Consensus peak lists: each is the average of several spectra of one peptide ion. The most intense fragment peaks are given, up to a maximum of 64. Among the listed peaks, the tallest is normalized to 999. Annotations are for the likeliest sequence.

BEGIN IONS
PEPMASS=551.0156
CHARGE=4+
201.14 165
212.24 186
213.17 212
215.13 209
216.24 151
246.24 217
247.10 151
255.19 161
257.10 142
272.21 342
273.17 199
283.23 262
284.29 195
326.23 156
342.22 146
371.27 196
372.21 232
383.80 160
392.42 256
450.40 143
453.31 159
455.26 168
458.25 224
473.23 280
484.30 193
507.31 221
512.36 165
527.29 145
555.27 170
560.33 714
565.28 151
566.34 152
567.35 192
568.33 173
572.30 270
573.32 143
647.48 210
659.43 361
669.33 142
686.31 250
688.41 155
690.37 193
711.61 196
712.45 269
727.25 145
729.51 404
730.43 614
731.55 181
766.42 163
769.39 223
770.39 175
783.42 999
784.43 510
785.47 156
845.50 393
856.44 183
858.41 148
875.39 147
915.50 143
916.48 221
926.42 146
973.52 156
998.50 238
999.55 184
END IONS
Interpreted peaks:
  255.19 y2-NH3
  272.21 y2
  372.21 b4
  455.26 b5-H2O
  458.25 y3
  473.23 b5
  555.27 y4-NH3
  572.30 y4
  669.33 y5-NH3
  686.31 y5
  769.39 b8-H2O
  783.42 y6
  784.43 y6+i
  858.41 b9
  915.50 y16^2
  998.50 y8
  999.55 y8+i
Rank 1: ATQATLSNAMDVSQPNNWPR
Confidence: 0.90
Modifications: none
Matched intensity: 32%
Protein: Threonine synthase (thrC, P00934)
Protein positions: 292-311

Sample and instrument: The biological source of the sample is Escherichia coli. Dissociation method: HCD. MS2 resolution: low (0.5 m/z tolerance).